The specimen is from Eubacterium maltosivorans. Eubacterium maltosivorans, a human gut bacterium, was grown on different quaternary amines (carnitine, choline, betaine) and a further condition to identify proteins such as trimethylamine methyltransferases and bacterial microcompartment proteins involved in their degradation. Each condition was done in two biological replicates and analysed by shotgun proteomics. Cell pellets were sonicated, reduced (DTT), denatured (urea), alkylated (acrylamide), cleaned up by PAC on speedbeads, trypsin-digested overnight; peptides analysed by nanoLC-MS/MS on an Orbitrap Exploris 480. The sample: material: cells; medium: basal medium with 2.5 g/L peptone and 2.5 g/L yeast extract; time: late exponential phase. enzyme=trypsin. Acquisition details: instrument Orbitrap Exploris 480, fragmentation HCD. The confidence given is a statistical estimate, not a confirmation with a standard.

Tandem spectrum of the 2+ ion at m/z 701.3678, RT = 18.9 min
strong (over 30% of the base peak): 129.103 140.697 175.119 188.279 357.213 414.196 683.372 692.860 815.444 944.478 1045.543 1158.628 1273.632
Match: KDLTENEVNALR
Probability: 0.99
Modified residues: none; Molecular formula: C58H100N18O22; Precursor mass error: -3.5 ppm; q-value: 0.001; Organism: Eubacterium maltosivorans; Measured neutral mass: 1400.721 Da; Cleavage: one end was not made by the enzyme; Stretches of unproven order: N6-L11
Fragment annotation: 175.12 [y1], 357.21 [b3], 683.37 [y6-H2O], 692.86 [p-NH3 2+], 815.44 [y7], 944.48 [y8], 1045.54 [y9], 1158.63 [y10], 1273.63 [y11]